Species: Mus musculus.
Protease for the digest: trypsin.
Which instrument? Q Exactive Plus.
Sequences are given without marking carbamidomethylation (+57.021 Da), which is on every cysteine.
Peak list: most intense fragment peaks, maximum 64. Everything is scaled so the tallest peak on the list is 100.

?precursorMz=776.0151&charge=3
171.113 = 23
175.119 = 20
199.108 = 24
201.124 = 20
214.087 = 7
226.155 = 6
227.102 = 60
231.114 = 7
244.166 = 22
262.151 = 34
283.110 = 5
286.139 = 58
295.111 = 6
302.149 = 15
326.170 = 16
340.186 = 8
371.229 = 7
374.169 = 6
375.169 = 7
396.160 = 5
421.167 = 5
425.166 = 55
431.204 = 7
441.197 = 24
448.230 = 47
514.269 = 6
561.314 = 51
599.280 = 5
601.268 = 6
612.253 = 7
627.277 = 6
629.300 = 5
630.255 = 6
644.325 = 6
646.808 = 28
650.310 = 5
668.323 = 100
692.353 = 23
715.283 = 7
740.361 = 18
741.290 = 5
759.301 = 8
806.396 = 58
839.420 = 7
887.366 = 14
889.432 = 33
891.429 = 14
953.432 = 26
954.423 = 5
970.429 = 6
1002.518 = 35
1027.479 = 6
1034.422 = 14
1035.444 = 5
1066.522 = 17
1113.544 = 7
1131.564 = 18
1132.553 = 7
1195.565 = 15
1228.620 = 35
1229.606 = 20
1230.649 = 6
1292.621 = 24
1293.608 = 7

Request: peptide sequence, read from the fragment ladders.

Precursor m/z 776.0151, charge 3+, neutral mass 2325.023 Da.

Starting from water plus a proton (19.018), the y series reads from the C-terminus:
y1 175.119: +156.101 = R
y2 262.151: +87.032 = S
y3 448.230: +186.079 = W
y4 561.314: +113.084 = L/I
y5 692.353: +131.039 = M
y6 806.396: +114.043 = N
y7 953.432: +147.036 = M(+15.99)
y8 1066.522: +113.090 = L/I
y9 1195.565: +129.043 = E
y10 1292.621: +97.056 = P
Last y ion to MH+: 1033.41 = unidentified residues

b ions read from the N-terminal end; the starting point is a proton (1.007):
b? 630.255: +629.248 = unidentified residues
b? 759.301: +129.046 = E
b? 887.366: +128.065 = Q
b? 1034.422: +147.056 = F

What the steps support is [gap 629.248]EQFPELM(+15.99)NMLWSR; they leave the rest open. Read L as L or I.

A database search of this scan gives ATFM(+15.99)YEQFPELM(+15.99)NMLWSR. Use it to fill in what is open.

The gap of 629.248 is ATFM(+15.99)Y, calculated 629.252.
The whole peptide comes to 2325.027 Da, against 2325.023 measured.

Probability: 0.99
Peak assignments: 175.119 y(1), 262.151 y(2), 302.149 b(3)-H2O, 340.186 int(PEL), 374.169 int(FPE), 375.169 int(LM(+15.99)N), 396.160 int(TFM(+15.99)), 431.204 y(3)-NH3, 448.230 y(3), 561.314 y(4), 601.268 int(PELM(+15.99)N), 612.253 b(5)-H2O, 630.255 b(5), 646.808 y(10)++, 692.353 y(5), 741.290 b(6)-H2O, 759.301 b(6), 806.396 y(6), 887.366 b(7), 889.432 y(7)-CH4SO, 953.432 y(7), 970.429 b(8)-CH4SO, 1002.518 y(8)-CH4SO, 1034.422 b(8), 1066.522 y(8), 1131.564 y(9)-CH4SO, 1195.565 y(9), 1228.620 y(10)-CH4SO, 1292.621 y(10)